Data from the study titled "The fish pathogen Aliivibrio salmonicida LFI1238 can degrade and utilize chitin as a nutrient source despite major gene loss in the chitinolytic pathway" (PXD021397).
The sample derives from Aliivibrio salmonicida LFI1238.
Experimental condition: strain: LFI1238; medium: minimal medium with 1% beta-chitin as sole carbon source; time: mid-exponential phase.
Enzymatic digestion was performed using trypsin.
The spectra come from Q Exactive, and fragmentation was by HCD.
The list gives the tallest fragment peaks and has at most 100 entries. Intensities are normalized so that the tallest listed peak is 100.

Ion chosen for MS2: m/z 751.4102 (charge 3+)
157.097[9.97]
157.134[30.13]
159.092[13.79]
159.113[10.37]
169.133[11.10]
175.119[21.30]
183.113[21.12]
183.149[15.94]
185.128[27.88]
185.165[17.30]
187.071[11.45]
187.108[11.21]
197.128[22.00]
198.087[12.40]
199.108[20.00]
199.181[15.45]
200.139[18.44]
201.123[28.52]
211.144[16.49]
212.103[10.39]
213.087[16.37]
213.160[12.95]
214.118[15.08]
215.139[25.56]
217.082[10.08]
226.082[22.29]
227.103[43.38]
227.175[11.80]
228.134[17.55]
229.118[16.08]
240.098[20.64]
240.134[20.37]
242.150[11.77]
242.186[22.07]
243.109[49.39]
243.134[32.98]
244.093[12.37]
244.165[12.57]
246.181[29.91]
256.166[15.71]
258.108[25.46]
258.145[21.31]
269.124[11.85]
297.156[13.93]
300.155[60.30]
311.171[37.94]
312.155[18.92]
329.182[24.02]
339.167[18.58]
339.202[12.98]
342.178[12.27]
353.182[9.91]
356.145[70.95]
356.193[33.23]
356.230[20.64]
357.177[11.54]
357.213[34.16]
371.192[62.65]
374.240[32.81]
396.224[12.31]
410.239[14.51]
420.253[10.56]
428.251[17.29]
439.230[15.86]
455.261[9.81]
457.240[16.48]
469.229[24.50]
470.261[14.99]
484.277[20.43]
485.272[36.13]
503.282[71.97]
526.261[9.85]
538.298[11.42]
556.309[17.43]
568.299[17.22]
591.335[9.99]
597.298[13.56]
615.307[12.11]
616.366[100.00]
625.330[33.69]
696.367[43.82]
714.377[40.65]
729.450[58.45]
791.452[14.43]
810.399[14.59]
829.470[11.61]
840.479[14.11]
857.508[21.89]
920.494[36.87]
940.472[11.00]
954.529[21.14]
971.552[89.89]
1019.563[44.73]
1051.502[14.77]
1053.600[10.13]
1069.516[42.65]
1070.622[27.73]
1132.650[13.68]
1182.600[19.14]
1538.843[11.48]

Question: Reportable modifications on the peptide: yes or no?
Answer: No reportable modification.

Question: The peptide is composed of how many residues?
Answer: It has 22 residues.

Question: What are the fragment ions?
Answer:
157.10: b2
240.13: internal GVT-H2O
246.18: y2
256.17: b3
258.15: internal GVT
329.18: internal GVTA
339.17: internal EQV-H2O
339.20: b4-H2O
342.18: internal VNQ
353.18: internal IEQ-H2O
356.15: internal PEE
356.19: internal NQI
356.23: y3-H2O
357.18: internal EQV
357.21: b4
371.19: internal IEQ
374.24: y3
410.24: b5-H2O
420.25: y7-H2O 2+
428.25: b5
455.26: internal LVNQ
469.23: internal PEEL
470.26: internal IEQV
484.28: internal QIIE
485.27: b6
503.28: y4
538.30: b7-H2O
556.31: b7
568.30: internal PEELV
616.37: y5
625.33: b8-H2O
696.37: b9-H2O
714.38: b9
729.45: y6
840.48: y7-NH3
857.51: y7
940.47: b11
954.53: y8-NH3
971.55: y8
1051.50: b12-H2O
1053.60: y9-NH3
1069.52: b12
1070.62: y9
1182.60: b13
1538.84: y13

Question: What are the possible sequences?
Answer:
1. VGVTAGASAPEELVNQIIEQVK, probability 99%

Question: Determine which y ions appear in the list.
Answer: y2, y3, y4, y5, y6, y7, y8, y9 and y13.